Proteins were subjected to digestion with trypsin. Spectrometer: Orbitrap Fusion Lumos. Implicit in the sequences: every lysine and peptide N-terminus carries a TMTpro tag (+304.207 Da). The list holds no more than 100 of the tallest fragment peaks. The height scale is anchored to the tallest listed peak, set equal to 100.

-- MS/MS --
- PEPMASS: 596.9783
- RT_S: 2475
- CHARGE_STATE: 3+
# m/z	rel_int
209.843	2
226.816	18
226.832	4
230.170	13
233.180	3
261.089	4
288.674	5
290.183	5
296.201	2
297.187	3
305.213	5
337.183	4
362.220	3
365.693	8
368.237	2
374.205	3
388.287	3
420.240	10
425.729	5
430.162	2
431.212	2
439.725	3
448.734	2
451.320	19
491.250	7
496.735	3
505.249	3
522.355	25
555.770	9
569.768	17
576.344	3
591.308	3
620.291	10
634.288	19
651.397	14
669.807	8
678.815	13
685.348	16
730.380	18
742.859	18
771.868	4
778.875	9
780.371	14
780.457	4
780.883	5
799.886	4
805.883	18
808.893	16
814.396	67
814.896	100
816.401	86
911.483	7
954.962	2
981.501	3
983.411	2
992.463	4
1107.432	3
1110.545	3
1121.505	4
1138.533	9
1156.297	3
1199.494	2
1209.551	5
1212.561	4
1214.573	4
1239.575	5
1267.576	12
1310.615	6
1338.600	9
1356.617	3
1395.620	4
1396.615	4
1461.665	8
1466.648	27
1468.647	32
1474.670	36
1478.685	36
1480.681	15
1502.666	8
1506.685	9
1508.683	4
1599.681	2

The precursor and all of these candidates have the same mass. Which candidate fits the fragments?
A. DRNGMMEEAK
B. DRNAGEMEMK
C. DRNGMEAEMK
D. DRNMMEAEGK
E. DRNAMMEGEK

A.

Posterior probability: 0.99
Labelled peaks: y1 = 451.320 | y2 = 522.355 | y3 = 651.397 | y5 = 911.483 | y9(2+) = 685.348 | b1 = 420.240 | b2 = 576.344 | b2(2+) = 288.674 | b4(2+) = 374.205 | b5(2+) = 439.725 | b6(2+) = 505.249 | b7 = 1138.533 | b7(2+) = 569.768 | b8 = 1267.576 | b8(2+) = 634.288 | b9 = 1338.600 | b9(2+) = 669.807 | b3-NH3(2+) = 337.183 | b4-NH3 = 730.380 | b4-NH3(2+) = 365.693 | b5-NH3(2+) = 431.212 | b6-NH3 = 992.463 | b6-NH3(2+) = 496.735 | b7-NH3 = 1121.505 | a8 = 1239.575 | a9 = 1310.615 | prec-NH3(3+) = 591.308 | intact tag = 305.213